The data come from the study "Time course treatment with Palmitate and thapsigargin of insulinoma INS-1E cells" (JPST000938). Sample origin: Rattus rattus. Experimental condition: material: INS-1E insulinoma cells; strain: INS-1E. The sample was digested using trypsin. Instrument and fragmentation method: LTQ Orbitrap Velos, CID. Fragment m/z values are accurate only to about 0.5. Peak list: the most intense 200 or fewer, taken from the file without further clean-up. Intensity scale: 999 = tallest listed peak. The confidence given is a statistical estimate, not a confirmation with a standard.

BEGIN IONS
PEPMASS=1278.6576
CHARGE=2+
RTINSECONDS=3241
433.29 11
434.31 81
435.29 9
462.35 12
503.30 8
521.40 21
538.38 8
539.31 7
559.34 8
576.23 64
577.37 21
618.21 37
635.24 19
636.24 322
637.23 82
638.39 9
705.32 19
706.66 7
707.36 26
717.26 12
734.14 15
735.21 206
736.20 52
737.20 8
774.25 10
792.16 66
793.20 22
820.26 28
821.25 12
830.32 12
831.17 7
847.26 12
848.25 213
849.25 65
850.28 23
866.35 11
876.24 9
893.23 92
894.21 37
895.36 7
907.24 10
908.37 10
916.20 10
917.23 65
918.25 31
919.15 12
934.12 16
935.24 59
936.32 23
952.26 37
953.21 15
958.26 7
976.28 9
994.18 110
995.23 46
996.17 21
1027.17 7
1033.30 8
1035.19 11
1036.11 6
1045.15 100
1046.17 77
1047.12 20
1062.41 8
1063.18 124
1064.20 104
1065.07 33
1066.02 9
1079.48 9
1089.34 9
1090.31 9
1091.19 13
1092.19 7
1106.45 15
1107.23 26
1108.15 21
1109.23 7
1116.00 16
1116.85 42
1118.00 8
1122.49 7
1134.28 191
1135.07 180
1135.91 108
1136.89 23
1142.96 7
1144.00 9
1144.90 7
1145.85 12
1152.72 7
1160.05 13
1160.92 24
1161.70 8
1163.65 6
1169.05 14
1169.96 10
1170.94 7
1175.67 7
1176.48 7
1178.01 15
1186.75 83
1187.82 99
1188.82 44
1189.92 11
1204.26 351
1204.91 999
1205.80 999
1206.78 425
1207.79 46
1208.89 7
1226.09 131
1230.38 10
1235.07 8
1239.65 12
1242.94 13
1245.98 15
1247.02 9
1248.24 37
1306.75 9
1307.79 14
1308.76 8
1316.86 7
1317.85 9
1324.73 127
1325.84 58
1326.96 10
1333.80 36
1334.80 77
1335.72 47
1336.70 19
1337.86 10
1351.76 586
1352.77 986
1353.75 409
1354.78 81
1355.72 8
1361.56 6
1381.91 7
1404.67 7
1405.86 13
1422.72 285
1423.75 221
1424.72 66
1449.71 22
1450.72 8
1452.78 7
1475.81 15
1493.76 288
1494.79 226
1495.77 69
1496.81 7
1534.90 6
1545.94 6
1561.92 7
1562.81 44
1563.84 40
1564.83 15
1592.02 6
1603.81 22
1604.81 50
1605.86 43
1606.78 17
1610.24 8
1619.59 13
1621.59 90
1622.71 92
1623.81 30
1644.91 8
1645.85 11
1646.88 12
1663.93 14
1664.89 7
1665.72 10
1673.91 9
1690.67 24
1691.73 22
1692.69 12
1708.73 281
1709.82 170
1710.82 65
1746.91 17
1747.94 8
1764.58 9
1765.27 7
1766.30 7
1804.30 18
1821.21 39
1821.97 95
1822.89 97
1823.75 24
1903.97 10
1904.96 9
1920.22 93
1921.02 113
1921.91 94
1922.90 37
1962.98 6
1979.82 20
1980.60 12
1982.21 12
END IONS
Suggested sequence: [+304.2054]-ESDVLSQAAFPLTTSENISSR (confident)
Monoisotopic mass: 2555.3022 Da; Protein match: Golgin B1 (Golgb1, G3V6A8); Protein positions: 2750-2770; Observed mass: 2555.301 Da
Explained peaks: 434.31: b1; 435.29: b1 iso1; 521.40: b2; 576.23: y5; 577.37: y5 iso1; 618.21: b3-H2O; 636.24: b3; 637.23: b3 iso1; 707.36: a4; 735.21: b4; 736.20: b4 iso1; 792.16: y7; 793.20: y7 iso1; 848.25: b5; 849.25: b5 iso1; 893.23: y8; 894.21: y8 iso1; 994.18: y9; 995.23: y9 iso1; 1134.28: b8; 1204.91: y11; 1205.80: b9; 1206.78: b9 iso1; 1324.73: a10; 1351.76: y12; 1352.77: b10; 1353.75: b10 iso1; 1422.72: y13; 1423.75: y13 iso1; 1449.71: b11; 1450.72: b11 iso1; 1493.76: y14; 1494.79: y14 iso1; 1562.81: b12; 1563.84: b12 iso1; 1603.81: y15-H2O; 1604.81: y15-NH3; 1605.86: y15-NH3 iso1; 1621.59: y15; 1622.71: y15 iso1; 1690.67: y16-H2O; 1708.73: y16; 1709.82: y16 iso1; 1821.97: y17; 1822.89: y17 iso1